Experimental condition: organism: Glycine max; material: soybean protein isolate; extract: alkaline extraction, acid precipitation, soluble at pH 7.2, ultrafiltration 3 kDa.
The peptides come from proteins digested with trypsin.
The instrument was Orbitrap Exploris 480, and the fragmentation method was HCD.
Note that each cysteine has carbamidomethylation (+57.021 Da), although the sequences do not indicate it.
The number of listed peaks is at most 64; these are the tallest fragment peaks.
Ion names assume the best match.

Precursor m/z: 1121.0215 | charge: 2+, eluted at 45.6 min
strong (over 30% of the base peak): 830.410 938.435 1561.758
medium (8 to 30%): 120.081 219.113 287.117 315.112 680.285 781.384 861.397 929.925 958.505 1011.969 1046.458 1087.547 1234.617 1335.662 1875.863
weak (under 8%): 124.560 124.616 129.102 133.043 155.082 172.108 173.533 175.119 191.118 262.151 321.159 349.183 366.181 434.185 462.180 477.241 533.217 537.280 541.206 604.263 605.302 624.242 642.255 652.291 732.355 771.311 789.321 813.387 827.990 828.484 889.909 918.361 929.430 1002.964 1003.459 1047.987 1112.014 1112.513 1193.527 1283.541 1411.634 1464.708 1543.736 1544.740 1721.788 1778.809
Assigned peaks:
imm(F)	120.081
imm(C(cam))	133.043
internal PG	155.082
y1	175.119
a2	191.118
b2	219.113
y2	262.151
internal PGC	315.112
y3	349.183
b3	366.181
internal FPGC	462.180
y4	477.241
internal PGCPE	541.206
internal PETFE	604.263
y5	605.302
internal PGCPET	642.255
a6	652.291
b6	680.285
internal PETFEK	732.355
y13 2+	781.384
y7-NH3	813.387
y7	830.410
y14 2+	861.397
y15 2+	889.909
y16-H2O 2+	929.430
y16-NH3 2+	929.925
y16 2+	938.435
y8	958.505
y17-H2O 2+	1002.964
y17-NH3 2+	1003.459
y17 2+	1011.969
y9	1087.547
precursor-H2O 2+	1112.014
precursor-NH3 2+	1112.513
y10	1234.617
b11	1283.541
y11	1335.662
b12	1411.634
y12	1464.708
y13-H2O	1543.736
y13-NH3	1544.740
y13	1561.758
y14	1721.788
y15	1778.809
y16	1875.863
Assignment: FAFPGCPETFEKPQQQSSR, probability 99%
Explained intensity: 89%
Cleavages seen: 16 of 18
Observed mass: 2240.028 Da
Termini: one end was not made by the enzyme
Residues the ladder does not order: F1-A2, P13-Q14